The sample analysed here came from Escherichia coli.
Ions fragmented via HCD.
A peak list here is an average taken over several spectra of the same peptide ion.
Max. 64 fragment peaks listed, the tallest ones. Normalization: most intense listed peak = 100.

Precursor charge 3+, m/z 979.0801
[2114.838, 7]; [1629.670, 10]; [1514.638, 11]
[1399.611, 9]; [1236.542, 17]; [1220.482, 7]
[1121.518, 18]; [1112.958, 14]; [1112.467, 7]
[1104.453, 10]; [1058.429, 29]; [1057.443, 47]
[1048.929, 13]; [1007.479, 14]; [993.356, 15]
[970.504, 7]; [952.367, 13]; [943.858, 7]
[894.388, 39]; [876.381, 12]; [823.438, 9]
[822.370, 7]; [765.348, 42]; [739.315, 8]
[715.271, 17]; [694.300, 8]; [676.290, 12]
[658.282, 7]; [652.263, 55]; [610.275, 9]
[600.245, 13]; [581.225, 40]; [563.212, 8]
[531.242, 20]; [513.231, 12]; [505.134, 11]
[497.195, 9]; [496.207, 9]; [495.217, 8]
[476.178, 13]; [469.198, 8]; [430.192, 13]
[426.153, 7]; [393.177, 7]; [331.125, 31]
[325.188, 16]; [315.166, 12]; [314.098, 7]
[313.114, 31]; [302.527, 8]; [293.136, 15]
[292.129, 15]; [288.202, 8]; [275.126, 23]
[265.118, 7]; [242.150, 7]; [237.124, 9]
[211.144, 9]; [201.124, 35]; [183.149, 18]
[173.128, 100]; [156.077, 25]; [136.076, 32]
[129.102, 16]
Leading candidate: SINDTYQPINC(+57.02)DDYDNLELAC(+57.02)QHH
Conf.: confident
Molecular formula: C122H179N35O46S2
Calculated monoisotopic mass: 2934.2185 Da
Intensity explained: 82%
Backbone bonds with an ion: 19 of 23
Order not shown by the fragments: S1-I2, P8-I9, N10-C11, C21-Q22
Ions assigned:
[2114.838, 7] [unknown]; [1629.670, 10] [y13]; [1514.638, 11] [y12]
[1399.611, 9] [y11]; [1236.542, 17] [y10]; [1220.482, 7] [unknown]
[1121.518, 18] [y9]; [1112.958, 14] [y18-NH3^2]; [1112.467, 7] [y18-H2O^2]
[1104.453, 10] [unknown]; [1058.429, 29] [unknown]; [1057.443, 47] [y17^2]
[1048.929, 13] [y17-NH3^2]; [1007.479, 14] [y8]; [993.356, 15] [unknown]
[970.504, 7] [unknown]; [952.367, 13] [y15^2]; [943.858, 7] [y15-NH3^2]
[894.388, 39] [y7]; [876.381, 12] [y7-H2O]; [823.438, 9] [unknown]
[822.370, 7] [b7]; [765.348, 42] [y6]; [739.315, 8] [unknown]
[715.271, 17] [int PINC(+57.02)DD]; [694.300, 8] [b6]; [676.290, 12] [b6-H2O]
[658.282, 7] [unknown]; [652.263, 55] [y5]; [610.275, 9] [unknown]
[600.245, 13] [int PINC(+57.02)D]; [581.225, 40] [y4]; [563.212, 8] [y4-H2O]
[531.242, 20] [b5]; [513.231, 12] [b5-H2O]; [505.134, 11] [int NC(+57.02)DD]
[497.195, 9] [int AC(+57.02)QH]; [496.207, 9] [unknown]; [495.217, 8] [unknown]
[476.178, 13] [unknown]; [469.198, 8] [unknown]; [430.192, 13] [b4]
[426.153, 7] [int C(+57.02)QH]; [393.177, 7] [int TYQ]; [331.125, 31] [int NDT]
[325.188, 16] [int PIN]; [315.166, 12] [b3]; [314.098, 7] [unknown]
[313.114, 31] [int NDT-H2O]; [302.527, 8] [unknown]; [293.136, 15] [y2]
[292.129, 15] [int YQ]; [288.202, 8] [unknown]; [275.126, 23] [y2-H2O]
[265.118, 7] [int TY]; [242.150, 7] [unknown]; [237.124, 9] [int TY-CO]
[211.144, 9] [int PI]; [201.124, 35] [b2]; [183.149, 18] [int PI-CO]
[173.128, 100] [a2]; [156.077, 25] [y1]; [136.076, 32] [imm. Y]
[129.102, 16] [unknown]